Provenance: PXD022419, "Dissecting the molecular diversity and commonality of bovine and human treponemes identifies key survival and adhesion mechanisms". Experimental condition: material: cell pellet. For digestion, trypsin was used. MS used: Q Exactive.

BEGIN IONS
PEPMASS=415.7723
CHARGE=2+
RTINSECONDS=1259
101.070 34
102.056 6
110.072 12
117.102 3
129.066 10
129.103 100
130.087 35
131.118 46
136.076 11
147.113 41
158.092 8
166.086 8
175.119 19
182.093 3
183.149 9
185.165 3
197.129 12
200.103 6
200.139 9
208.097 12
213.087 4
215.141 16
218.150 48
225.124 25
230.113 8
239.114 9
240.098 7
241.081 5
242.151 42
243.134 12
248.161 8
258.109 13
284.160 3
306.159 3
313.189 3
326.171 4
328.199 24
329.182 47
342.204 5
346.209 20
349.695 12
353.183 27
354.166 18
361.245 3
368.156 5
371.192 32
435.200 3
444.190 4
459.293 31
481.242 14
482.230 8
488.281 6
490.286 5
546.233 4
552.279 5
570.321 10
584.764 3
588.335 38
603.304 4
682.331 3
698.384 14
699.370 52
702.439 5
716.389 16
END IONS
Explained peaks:
147.113 y1
248.161 y2
361.245 y3
490.286 y4
702.439 y6
129.103 y1-H2O
130.087 y1-NH3
102.056 imm E
Top hit: KVIELTK 85%
Theoretical neutral mass: 829.5273 Da
Bond coverage: 5 of 6
Measured neutral mass: 829.530 Da
Order taken from the database: V2-I3